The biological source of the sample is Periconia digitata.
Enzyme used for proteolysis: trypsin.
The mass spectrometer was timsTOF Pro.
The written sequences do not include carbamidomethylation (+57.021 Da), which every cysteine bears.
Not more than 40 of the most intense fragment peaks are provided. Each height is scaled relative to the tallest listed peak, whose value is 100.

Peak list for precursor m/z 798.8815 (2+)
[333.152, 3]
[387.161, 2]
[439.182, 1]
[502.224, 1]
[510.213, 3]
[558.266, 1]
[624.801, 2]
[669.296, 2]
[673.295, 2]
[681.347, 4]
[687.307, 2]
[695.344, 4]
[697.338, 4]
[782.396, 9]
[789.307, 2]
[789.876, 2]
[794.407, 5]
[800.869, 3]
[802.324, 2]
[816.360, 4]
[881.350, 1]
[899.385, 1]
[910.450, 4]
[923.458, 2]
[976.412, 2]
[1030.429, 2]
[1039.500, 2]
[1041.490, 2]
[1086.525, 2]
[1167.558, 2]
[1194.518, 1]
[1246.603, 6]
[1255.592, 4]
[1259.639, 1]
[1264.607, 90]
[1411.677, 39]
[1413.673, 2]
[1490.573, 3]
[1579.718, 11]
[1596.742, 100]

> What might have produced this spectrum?
- ANFPQEQTSYNVAK | near certain

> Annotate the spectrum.
- 681.347: y_6
- 782.396: y_7 +T
- 910.450: y_8 +Q
- 1039.500: y_9 +E
- 1167.558: y_10 +Q
- 1264.607: y_11 +P
- 1411.677: y_12 +F
- 333.152: b_3 +ANF
- 558.266: b_5 +PQ
- 687.307: b_6 +E
- 1246.603: y_11-H2O
- 697.338: y_12-H2O++
- 669.296: b_6-H2O
- 899.385: b_8-NH3
- 789.876: precursor-H2O++
- 502.224: internal FPQE

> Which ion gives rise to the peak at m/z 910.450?
The ion observed at m/z 910.450 is y_8. It represents the last 8 residues (QTSYNVAK), charge 1+.

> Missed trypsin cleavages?
There are none.

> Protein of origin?
NADP-dependent mannitol dehydrogenase (PDIGIT_LOCUS2583, A0A9W4U528), residues 165 to 178.